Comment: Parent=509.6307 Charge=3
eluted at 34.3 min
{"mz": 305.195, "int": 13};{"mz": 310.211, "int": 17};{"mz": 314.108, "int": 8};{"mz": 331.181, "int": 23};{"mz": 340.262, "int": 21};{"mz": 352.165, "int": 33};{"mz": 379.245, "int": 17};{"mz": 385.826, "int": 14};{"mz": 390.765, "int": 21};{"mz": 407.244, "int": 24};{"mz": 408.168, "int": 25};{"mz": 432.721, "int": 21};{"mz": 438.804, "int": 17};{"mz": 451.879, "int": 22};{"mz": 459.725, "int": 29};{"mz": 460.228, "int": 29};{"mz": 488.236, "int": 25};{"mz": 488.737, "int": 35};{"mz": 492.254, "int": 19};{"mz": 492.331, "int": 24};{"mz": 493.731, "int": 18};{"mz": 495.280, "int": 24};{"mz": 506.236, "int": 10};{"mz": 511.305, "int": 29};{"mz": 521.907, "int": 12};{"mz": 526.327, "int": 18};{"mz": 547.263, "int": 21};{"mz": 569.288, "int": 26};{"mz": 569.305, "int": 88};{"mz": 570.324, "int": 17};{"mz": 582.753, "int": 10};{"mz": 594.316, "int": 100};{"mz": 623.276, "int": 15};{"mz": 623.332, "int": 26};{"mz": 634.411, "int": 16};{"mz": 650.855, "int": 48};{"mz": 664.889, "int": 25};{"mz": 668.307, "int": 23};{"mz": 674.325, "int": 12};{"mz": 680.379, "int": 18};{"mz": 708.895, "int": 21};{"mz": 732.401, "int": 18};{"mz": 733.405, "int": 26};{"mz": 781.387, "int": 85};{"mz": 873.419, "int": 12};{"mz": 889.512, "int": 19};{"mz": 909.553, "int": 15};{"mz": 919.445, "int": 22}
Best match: ILILVGHPDPAPER
Conf.: highly likely
PTMs: none
Molecular formula: C70H115N19O19
Calculated mass: 1525.8617 Da
Precursor error: +5.6 ppm
Share of listed intensity explained: 37%
Bonds covered: 6 of 13
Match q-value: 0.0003
Precursor neutral mass: 1525.870 Da
Labelled peaks:
{"mz": 305.195, "int": 13} "?";{"mz": 310.211, "int": 17} "?";{"mz": 314.108, "int": 8} "?";{"mz": 331.181, "int": 23} "?";{"mz": 340.262, "int": 21} "b3";{"mz": 352.165, "int": 33} "?";{"mz": 379.245, "int": 17} "?";{"mz": 385.826, "int": 14} "?";{"mz": 390.765, "int": 21} "?";{"mz": 407.244, "int": 24} "internal-LVGH";{"mz": 408.168, "int": 25} "?";{"mz": 432.721, "int": 21} "?";{"mz": 438.804, "int": 17} "?";{"mz": 451.879, "int": 22} "?";{"mz": 459.725, "int": 29} "y8++";{"mz": 460.228, "int": 29} "y8++ iso1";{"mz": 488.236, "int": 25} "y9++";{"mz": 488.737, "int": 35} "?";{"mz": 492.254, "int": 19} "?";{"mz": 492.331, "int": 24} "?";{"mz": 493.731, "int": 18} "?";{"mz": 495.280, "int": 24} "?";{"mz": 506.236, "int": 10} "?";{"mz": 511.305, "int": 29} "?";{"mz": 521.907, "int": 12} "?";{"mz": 526.327, "int": 18} "?";{"mz": 547.263, "int": 21} "?";{"mz": 569.288, "int": 26} "?";{"mz": 569.305, "int": 88} "y5";{"mz": 570.324, "int": 17} "?";{"mz": 582.753, "int": 10} "?";{"mz": 594.316, "int": 100} "y11++";{"mz": 623.276, "int": 15} "?";{"mz": 623.332, "int": 26} "?";{"mz": 634.411, "int": 16} "?";{"mz": 650.855, "int": 48} "y12++";{"mz": 664.889, "int": 25} "?";{"mz": 668.307, "int": 23} "?";{"mz": 674.325, "int": 12} "?";{"mz": 680.379, "int": 18} "?";{"mz": 708.895, "int": 21} "?";{"mz": 732.401, "int": 18} "?";{"mz": 733.405, "int": 26} "?";{"mz": 781.387, "int": 85} "y7";{"mz": 873.419, "int": 12} "?";{"mz": 889.512, "int": 19} "?";{"mz": 909.553, "int": 15} "?";{"mz": 919.445, "int": 22} "?"

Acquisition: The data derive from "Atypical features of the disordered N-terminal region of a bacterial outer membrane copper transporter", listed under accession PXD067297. The sample derives from Caulobacter vibrioides NA1000. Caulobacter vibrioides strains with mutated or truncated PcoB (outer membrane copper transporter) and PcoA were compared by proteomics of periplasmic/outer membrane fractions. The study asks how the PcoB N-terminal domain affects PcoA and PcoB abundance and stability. Recorded for this sample: strain: NA1000; medium: PYE. Cleaved with trypsin. Spectrometer: timsTOF Pro.